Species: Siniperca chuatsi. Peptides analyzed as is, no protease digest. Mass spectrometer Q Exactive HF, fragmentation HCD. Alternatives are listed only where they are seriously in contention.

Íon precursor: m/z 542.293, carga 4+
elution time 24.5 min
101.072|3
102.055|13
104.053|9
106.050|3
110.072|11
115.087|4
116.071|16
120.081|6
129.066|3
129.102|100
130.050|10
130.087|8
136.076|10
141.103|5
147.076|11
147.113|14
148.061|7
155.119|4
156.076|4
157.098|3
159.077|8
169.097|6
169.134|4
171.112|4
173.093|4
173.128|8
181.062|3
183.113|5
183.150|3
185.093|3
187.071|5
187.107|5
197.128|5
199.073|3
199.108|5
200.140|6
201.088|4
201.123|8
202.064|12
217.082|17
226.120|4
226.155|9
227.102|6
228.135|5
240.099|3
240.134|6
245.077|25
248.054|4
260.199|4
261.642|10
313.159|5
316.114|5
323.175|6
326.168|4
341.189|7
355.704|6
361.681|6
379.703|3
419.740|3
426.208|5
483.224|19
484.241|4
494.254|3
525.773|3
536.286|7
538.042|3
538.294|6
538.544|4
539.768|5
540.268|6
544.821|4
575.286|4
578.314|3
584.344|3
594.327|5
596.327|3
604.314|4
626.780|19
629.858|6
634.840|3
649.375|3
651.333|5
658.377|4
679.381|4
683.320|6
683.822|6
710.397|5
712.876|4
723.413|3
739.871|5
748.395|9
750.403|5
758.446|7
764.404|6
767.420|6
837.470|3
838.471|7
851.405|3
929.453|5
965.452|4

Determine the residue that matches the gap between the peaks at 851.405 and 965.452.
Difference 114.047, in line with asparagine (N) (residue mass 114.043).

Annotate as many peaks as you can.
101.072: imm Q; 102.055: imm E; 104.053: imm M; 110.072: imm H; 129.066: y1-H2O; 130.050: y1-NH3; 147.076: y1; 261.642: b4 2+; 326.168: b5 2+; 361.681: b6 2+; 426.208: b7 2+; 483.224: b8 2+; 538.042: precursor-NH3 4+; 538.294: precursor-NH3 4+ isotope; 538.544: precursor-NH3 4+ 2nd isotope; 539.768: b9 2+; 540.268: b9 2+ isotope; 544.821: y10 2+; 575.286: b10 2+; 651.333: b5; 658.377: y12 2+; 758.446: y7; 851.405: b7; 965.452: b8

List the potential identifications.
HRLDEAENLAMKGGKKQLQ - very high

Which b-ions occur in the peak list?
b4, b5, b6, b7, b8, b9 and b10.

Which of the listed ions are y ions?
y1, y7, y10 and y12.

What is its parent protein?
Fast skeletal muscle myosin heavy chain isoform 2 (G0YU49), residues 1798 to 1816; number of other genes with the same peptide: 3.